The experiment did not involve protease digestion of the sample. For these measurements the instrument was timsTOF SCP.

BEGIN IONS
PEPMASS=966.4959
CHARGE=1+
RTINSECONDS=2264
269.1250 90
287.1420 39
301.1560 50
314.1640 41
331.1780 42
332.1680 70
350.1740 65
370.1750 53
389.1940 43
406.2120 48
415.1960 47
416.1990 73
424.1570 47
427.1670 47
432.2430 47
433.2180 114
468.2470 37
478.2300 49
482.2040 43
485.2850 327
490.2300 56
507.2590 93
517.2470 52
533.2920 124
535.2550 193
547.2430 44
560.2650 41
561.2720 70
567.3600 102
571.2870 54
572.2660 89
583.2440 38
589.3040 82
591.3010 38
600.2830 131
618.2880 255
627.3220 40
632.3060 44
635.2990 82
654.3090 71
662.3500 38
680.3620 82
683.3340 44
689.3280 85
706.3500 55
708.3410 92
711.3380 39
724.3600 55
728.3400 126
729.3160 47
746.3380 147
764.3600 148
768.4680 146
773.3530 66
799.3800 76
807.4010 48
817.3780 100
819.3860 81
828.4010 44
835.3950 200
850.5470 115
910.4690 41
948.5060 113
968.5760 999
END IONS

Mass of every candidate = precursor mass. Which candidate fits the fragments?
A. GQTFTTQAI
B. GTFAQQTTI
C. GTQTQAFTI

Result: A, GQTFTTQAI. Matched b and y ions by option: 6 for A, 1 for B and 3 for C.

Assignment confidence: 99%
Fragment annotation:
  618.2880 b6-H2O+
  835.3950 b8+
  535.2550 b5+
  764.3600 b7+
  746.3380 b7-H2O+
  533.2920 y5+
  817.3780 b8-H2O+
  507.2590 a5+
  680.3620 y6+
  416.1990 b4-H2O+
  350.1740 int. TFT
  517.2470 b5-H2O+
  301.1560 int. TQA
  478.2300 int. QTFT
  807.4010 a8+
  432.2430 y4+
  662.3500 y6-H2O+